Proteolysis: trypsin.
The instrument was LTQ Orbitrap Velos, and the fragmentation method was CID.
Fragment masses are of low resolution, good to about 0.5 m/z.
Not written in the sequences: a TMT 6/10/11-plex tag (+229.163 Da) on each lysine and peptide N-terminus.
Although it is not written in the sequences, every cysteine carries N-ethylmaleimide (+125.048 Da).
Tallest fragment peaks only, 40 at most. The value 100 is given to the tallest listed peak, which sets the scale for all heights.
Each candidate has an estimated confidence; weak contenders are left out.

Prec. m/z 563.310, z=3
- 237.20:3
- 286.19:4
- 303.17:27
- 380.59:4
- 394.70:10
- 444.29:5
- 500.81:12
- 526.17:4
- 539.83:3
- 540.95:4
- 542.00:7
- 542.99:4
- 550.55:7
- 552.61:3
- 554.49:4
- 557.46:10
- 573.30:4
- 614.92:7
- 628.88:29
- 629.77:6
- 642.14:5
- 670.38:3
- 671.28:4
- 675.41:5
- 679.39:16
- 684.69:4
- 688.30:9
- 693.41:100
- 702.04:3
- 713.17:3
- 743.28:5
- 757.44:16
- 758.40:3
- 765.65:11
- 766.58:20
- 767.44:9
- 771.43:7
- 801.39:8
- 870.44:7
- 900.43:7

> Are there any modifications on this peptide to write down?
No, none.

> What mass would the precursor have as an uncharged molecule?
Mass (neutral) 1686.908 Da, computed as (m/z − 1.00728) × 3.

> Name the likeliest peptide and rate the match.
SRWEVLQQEQR
Match confidence: very strong

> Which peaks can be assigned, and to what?
303.17: y2, 688.30: y5, 801.39: y6, 900.43: y7, 237.20: b2 2+, 394.70: b4 2+, 444.29: b5 2+, 500.81: b6 2+, 628.88: b8 2+, 693.41: b9 2+, 757.44: b10 2+, 286.19: y2-NH3, 771.43: b4-NH3, 557.46: precursor-H2O 3+

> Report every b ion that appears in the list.
b2, b4, b5, b6, b8, b9 and b10.

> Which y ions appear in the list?
y2, y5, y6 and y7.